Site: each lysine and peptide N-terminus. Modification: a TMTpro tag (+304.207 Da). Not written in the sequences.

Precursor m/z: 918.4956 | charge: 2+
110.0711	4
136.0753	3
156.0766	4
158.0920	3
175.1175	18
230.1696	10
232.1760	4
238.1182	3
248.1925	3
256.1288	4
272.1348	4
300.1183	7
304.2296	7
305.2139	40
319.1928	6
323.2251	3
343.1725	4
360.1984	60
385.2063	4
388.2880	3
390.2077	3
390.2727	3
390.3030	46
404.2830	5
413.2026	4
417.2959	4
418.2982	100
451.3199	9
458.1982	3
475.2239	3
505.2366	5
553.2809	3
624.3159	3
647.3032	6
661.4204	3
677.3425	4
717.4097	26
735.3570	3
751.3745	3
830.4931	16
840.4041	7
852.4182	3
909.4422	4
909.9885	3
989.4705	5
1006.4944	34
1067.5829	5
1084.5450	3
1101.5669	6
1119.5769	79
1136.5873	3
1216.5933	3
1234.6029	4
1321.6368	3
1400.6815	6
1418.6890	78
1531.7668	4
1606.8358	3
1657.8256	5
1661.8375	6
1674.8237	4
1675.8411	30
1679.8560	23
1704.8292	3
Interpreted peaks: 136.0753 -> Imm-Y | 158.0920 -> y1-NH3 | 175.1175 -> y1 | 238.1182 -> internal PGT-H2O | 256.1288 -> internal PGT | 272.1348 -> y2-NH3 | 300.1183 -> internal PSD | 305.2139 -> tag ion | 343.1725 -> y3-NH3 | 360.1984 -> y3 | 390.3030 -> a1 | 413.2026 -> internal PSDL | 418.2982 -> b1 | 458.1982 -> y4-NH3 | 475.2239 -> y4 | 647.3032 -> internal PGTLYD | 717.4097 -> b4 | 751.3745 -> y6 | 830.4931 -> b5 | 852.4182 -> y7 | 909.4422 -> y8 | 909.9885 -> p-NH3 2+ | 989.4705 -> y9-NH3 | 1006.4944 -> y9 | 1101.5669 -> y10-H2O | 1119.5769 -> y10 | 1216.5933 -> y11-H2O | 1234.6029 -> y11 | 1321.6368 -> y12 | 1400.6815 -> y13-H2O | 1418.6890 -> y13
Best match: LPSDLPGTLYDANR
Est. probability: 99%
Elemental formula: C75[13C]7H131N19[15N]2O26
Precursor mass error: +0.9 ppm
Backbone bonds with an ion: 11 of 13
Source protein: A disintegrin and metalloproteinase with thrombospondin motifs 1 (Adamts1, P97857)
Location: 474-487
Protein's organism: Mus musculus
Order not fixed by the main ion series: L9-Y10, A12-N13

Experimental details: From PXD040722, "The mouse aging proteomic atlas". Derived from Mus musculus. The sample: strain: C57BL/6J; genotype: wild type; mixed in run: ages 6, 15, 24 and 30 months. enzyme=trypsin. Data acquired on Orbitrap Fusion Lumos.